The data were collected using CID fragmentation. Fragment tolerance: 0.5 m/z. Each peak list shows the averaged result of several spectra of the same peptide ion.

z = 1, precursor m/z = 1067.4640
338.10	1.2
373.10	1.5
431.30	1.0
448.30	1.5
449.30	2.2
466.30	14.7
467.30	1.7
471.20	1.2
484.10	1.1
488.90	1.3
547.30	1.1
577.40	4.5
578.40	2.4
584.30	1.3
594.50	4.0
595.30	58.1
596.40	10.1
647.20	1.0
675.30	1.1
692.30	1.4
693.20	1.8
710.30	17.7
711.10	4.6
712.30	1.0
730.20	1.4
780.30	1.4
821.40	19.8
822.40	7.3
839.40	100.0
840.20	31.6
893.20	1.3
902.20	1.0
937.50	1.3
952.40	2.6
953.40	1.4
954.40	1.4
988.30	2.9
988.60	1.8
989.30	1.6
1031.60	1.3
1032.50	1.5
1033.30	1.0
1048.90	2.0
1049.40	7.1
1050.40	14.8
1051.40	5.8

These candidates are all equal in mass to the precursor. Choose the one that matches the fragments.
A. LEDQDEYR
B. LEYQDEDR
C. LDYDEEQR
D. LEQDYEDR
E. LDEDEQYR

Best fit: E

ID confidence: high
Ion assignments: 839.40 [y6], 595.30 [y4], 821.40 [y6-H2O], 710.30 [y5], 1050.40 [precursor-NH3], 466.30 [y3], 596.40 [y4 isotope], 822.40 [y6-H2O isotope], 1049.40 [precursor-H2O], 467.30 [y3 isotope]